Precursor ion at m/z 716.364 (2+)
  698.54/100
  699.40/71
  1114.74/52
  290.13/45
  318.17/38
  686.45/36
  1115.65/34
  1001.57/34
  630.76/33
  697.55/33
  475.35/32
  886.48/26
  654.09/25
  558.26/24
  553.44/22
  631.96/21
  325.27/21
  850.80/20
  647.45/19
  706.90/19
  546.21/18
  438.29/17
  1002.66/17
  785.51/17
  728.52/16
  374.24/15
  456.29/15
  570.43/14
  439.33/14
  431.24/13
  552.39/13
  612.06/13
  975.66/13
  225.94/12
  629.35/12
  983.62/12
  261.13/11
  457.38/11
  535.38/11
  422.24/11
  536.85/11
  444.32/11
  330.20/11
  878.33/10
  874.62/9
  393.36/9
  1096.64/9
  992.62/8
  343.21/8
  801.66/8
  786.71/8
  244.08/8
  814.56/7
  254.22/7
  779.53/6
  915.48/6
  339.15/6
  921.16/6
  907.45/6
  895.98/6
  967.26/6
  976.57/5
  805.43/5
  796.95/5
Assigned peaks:
m/z 290.13: a2
m/z 318.17: b2
m/z 393.36: y6++
m/z 431.24: b3
m/z 546.21: b4
m/z 558.26: y4
m/z 629.35: b5-H2O
m/z 647.45: b5
m/z 686.45: y5
m/z 728.52: b6-H2O
m/z 785.51: y6
m/z 786.71: y6 iso1
m/z 874.62: b7
m/z 886.48: y7
m/z 975.66: b8
m/z 976.57: b8 iso1
m/z 983.62: y8-H2O
m/z 1001.57: y8
m/z 1002.66: y8 iso1
m/z 1096.64: y9-H2O
m/z 1114.74: y9
m/z 1115.65: y9 iso1
Putative peptide: [+57.0215]-FLLDTVQTM[+15.9949]YK
Probability: 0.70

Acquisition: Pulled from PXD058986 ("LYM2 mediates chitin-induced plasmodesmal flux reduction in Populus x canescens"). Sample organism: Populus tremula x Populus alba. The study asks whether poplar LYM2 paralogs and PcLYM2-2 splice variants are made as proteins and bind chitin. Leaf protein extracts of soil-grown grey poplar were enriched on chitin magnetic beads, and the pull-downs were separated by SDS-PAGE, digested in-gel and analysed by LC-MS/MS; there is no control group. Experimental condition: strain: INRA 717-1B4; material: leaf; extract: chitin bead affinity pull-down, SDS-PAGE gel slice in-gel tryptic digest. The digesting enzyme was trypsin. Spectra were acquired on LTQ Orbitrap Velos. Low-resolution MS/MS; allow 0.5 m/z on fragment masses.